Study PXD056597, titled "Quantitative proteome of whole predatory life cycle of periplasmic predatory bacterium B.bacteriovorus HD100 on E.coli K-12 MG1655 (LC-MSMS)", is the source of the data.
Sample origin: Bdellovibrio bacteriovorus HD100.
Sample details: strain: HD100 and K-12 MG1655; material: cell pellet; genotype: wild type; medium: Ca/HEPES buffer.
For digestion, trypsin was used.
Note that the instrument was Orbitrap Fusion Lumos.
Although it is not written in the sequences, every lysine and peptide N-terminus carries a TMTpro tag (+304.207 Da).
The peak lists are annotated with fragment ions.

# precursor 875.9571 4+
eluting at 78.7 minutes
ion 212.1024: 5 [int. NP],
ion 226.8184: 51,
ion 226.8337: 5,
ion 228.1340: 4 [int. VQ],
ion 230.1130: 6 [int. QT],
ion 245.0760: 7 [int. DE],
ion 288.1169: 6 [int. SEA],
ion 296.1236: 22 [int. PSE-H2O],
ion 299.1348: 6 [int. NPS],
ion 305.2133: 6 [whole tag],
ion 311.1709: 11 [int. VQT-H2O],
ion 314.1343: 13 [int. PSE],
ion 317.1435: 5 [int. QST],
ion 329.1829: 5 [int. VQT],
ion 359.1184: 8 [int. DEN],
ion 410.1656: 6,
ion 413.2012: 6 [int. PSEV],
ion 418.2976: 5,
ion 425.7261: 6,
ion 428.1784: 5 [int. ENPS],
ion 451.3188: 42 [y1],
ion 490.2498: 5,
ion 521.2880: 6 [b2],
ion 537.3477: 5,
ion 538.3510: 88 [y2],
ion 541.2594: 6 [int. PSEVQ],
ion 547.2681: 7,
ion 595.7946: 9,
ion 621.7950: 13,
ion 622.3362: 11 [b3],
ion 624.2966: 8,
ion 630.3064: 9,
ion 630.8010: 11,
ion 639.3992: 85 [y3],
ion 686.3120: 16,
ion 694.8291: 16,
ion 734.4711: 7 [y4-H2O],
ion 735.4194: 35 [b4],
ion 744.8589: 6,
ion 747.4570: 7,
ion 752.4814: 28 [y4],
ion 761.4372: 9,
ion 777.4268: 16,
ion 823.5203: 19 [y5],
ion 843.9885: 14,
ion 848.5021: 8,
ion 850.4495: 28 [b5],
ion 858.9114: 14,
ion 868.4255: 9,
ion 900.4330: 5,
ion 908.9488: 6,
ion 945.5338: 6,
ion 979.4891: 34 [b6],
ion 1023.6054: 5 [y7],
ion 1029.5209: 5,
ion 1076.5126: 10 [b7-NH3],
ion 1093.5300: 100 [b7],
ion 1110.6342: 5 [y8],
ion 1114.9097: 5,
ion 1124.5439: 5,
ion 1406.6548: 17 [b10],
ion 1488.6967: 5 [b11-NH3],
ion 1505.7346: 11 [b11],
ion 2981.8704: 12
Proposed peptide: SETLDENPSEVQTVLQSTQSEAALTSK
Assignment confidence: 99%
Alternatives: nothing close
Chemical formula: C135[13C]14H248N34[15N]4O57
Mass error: -1.0 ppm
Backbone bonds with an ion: 15 of 26
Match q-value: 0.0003
Species: Bdellovibrio bacteriovorus
Order taken from the database: S1-E2, P8-E10, Q12-Q19, E21-A22